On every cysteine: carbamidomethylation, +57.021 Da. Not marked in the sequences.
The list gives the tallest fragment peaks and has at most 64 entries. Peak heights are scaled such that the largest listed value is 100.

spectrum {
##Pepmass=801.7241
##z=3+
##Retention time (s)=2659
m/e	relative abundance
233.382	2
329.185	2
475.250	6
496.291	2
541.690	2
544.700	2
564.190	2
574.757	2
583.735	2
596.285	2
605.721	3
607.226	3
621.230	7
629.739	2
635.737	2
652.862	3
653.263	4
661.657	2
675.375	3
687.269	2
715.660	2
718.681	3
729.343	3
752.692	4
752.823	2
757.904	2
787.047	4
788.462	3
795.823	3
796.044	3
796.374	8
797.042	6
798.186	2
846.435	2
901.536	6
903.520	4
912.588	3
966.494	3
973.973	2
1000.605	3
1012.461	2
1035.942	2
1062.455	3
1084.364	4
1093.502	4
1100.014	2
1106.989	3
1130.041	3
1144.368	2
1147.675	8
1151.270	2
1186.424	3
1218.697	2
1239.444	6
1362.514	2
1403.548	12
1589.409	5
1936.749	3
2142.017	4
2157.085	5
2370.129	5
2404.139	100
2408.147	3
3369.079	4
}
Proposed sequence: NNNEKDM[+15.9949]ALTAFVLISLQEAK with a calcium ion in place of two protons (+37.947 Da); the site is not settled
Probability: 40%
Fragment assignments:
mz,ion
475.25,y(4)
675.38,y(6)
788.46,y(7)
901.54,y(8)
1000.61,y(9)
1147.68,y(10)
1218.70,y(11)
966.49,y(17) 2+
1403.55,b(12)
1093.50,b(19) 2+
329.19,y(3)-H2O
2157.09,y(19)-H2O
1239.44,b(11)-NH3
796.04,parent-NH3 3+
796.37,parent-NH3 3+ iso1

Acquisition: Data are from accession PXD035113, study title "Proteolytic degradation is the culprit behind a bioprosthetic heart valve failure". Sample organism: Homo sapiens. Protein digestion was performed with trypsin. Instrument of acquisition: maXis.